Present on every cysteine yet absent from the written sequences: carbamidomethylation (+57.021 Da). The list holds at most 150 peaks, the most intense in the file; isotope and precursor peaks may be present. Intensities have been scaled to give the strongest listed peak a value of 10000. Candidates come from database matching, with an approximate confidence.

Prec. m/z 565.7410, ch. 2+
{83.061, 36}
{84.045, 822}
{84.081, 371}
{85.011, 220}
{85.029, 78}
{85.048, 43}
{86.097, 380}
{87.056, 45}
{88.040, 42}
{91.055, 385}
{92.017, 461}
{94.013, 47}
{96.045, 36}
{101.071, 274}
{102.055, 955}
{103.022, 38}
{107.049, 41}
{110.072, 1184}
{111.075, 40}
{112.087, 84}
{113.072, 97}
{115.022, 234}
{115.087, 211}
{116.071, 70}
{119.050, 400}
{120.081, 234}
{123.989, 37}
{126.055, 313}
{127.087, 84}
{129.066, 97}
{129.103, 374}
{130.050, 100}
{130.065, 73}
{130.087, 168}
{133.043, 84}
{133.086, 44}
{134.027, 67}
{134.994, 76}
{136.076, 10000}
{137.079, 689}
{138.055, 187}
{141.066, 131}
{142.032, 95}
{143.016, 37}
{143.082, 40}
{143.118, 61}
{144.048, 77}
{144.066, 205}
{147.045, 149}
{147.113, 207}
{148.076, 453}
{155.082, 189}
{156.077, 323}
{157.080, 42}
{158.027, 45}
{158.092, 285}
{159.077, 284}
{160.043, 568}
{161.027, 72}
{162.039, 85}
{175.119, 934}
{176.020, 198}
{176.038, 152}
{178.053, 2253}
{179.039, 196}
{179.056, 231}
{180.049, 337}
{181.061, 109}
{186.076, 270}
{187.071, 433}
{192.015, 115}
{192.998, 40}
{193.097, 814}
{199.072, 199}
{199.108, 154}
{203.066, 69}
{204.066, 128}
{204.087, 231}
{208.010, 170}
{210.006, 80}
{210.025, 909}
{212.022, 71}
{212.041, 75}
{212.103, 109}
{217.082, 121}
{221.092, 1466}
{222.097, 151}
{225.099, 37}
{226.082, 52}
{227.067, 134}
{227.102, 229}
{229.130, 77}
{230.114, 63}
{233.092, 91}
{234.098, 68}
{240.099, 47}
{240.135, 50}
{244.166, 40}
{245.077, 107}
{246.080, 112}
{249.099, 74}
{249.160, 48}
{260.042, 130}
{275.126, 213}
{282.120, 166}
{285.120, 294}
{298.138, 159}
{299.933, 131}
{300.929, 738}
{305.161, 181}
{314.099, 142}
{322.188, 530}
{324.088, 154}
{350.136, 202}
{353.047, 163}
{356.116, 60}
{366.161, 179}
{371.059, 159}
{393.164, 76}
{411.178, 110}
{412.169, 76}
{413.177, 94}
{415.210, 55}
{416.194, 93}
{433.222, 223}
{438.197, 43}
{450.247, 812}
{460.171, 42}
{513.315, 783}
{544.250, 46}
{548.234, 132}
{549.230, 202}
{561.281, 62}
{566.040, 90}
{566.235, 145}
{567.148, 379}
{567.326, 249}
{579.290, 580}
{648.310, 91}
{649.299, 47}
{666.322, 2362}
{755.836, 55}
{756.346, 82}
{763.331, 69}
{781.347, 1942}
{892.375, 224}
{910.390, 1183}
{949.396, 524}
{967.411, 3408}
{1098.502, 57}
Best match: YGEDSEQFR, firm, 99%
Mods: none | Theoretical neutral mass: 1129.4676 Da | Error: -0.2 ppm | Explained intensity: 59% | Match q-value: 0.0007 | Organism: Homo sapiens | Measured neutral mass: 1129.467 Da
Marked peaks: 175.12 -> y1; 322.19 -> y2; 450.25 -> y3; 579.29 -> y4; 666.32 -> y5; 781.35 -> y6; 910.39 -> y7; 967.41 -> y8; 221.09 -> b2; 350.14 -> b3; 158.09 -> y1-17; 305.16 -> y2-17; 433.22 -> y3-17; 561.28 -> y4-18; 648.31 -> y5-18; 649.30 -> y5-17; 763.33 -> y6-18; 892.38 -> y7-18; 949.40 -> y8-18; 193.10 -> a2; 159.08 -> internal-GE-28; 187.07 -> internal-GE; 199.07 -> internal-SE-18; 203.07 -> internal-DS; 217.08 -> internal-SE; 227.07 -> internal-ED-18; 245.08 -> internal-ED; 460.17 -> internal-DSEQ; 84.05 -> imm E-18; 88.04 -> imm D; 101.07 -> imm Q; 102.06 -> imm E; 112.09 -> imm R-17; 120.08 -> imm F; 136.08 -> imm Y; 137.08 -> imm Y iso1; 222.10 -> b2 iso1

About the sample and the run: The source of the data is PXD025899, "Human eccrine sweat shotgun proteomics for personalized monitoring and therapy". Biological source: Homo sapiens. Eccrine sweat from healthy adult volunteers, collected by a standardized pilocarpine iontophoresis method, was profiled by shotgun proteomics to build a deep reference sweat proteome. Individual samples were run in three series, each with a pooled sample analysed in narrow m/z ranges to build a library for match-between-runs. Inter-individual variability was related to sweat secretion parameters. Sample conditions: material: eccrine sweat; clinical group: healthy. For digestion, trypsin was used. Data were collected on Q Exactive Plus. Where isotope peaks gave a fragment's charge, it was converted to its singly charged m/z.